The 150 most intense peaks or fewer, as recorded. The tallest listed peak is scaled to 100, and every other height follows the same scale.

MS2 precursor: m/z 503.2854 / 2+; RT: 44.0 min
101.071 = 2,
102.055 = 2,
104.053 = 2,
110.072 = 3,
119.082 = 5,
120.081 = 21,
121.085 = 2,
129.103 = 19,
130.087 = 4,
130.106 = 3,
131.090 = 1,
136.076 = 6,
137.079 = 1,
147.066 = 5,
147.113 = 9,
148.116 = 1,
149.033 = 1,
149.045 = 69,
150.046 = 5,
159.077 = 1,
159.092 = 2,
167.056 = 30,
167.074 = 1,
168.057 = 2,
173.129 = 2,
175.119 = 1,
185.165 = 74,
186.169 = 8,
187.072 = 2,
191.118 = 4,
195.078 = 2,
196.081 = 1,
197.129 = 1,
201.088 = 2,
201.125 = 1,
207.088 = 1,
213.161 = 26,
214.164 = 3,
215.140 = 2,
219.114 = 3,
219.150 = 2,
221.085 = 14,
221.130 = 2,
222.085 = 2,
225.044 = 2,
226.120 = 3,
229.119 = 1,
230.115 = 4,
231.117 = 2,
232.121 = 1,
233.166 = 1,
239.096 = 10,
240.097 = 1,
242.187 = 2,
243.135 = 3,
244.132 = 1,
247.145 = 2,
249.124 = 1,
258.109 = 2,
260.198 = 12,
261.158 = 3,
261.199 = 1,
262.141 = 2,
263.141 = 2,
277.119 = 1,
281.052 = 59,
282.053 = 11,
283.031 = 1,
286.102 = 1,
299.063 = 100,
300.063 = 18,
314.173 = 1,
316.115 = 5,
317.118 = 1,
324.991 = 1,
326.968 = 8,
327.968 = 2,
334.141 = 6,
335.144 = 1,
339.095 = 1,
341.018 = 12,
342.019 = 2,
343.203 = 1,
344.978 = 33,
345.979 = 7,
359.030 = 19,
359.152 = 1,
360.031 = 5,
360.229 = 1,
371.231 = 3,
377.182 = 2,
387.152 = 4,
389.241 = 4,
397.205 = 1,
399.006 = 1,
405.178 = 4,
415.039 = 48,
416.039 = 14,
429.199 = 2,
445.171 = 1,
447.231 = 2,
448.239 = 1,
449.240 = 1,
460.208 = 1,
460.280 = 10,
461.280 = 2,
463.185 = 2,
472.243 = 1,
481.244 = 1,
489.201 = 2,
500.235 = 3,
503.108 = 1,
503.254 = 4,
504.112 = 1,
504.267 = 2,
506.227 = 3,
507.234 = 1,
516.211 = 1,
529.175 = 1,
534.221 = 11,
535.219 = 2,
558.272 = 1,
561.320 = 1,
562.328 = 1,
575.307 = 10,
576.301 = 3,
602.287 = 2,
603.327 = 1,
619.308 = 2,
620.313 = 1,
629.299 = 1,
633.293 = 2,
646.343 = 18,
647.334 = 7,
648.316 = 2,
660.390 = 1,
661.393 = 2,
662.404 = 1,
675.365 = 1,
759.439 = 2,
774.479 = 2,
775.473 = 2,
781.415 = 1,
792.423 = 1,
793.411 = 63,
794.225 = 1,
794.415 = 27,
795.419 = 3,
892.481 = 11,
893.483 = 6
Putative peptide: IVFADAELK (confidence 99%)
Chemical formula: C47H76N10O14; Error: +2.0 ppm; Cleavages seen: 8 of 8; Protein: Potassium-activated aldehyde dehydrogenase, mitochondrial (ALD4, P46367); Location: 298-306; Species: Saccharomyces cerevisiae; Precursor neutral mass: 1004.556 Da; Cleavage: one end was not made by the enzyme
Fragment matches: 102.055 imm. E | 120.081 imm. F | 121.085 imm. F iso1 | 129.103 y1-H2O | 130.087 y1-NH3 | 130.106 y1-H2O iso1 | 131.090 y1-NH3 iso1 | 147.113 y1 | 148.116 y1 iso1 | 185.165 a2 | 186.169 a2 iso1 | 213.161 b2 | 214.164 b2 iso1 | 242.187 y2-H2O | 258.109 int ADA | 260.198 y2 | 261.199 y2 iso1 | 314.173 int AEL | 316.115 int DAE | 317.118 int DAE iso1 | 334.141 int FAD | 335.144 int FAD iso1 | 360.229 b3 | 371.231 y3-H2O | 387.152 int ADAE | 389.241 y3 | 405.178 int FADA | 429.199 int DAEL | 460.280 y4 | 461.280 y4 iso1 | 575.307 y5 | 646.343 y6 | 793.411 y7 | 794.415 y7 iso1 | 795.419 y7 iso2 | 892.481 y8 | 893.483 y8 iso1

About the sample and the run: Source organism: Saccharomyces cerevisiae. The sample: material: mitochondria; genotype: wild type; method: Orbitrap Exploris 480, DDA positive mode. Enzyme: trypsin. Method used for fragmentation: HCD.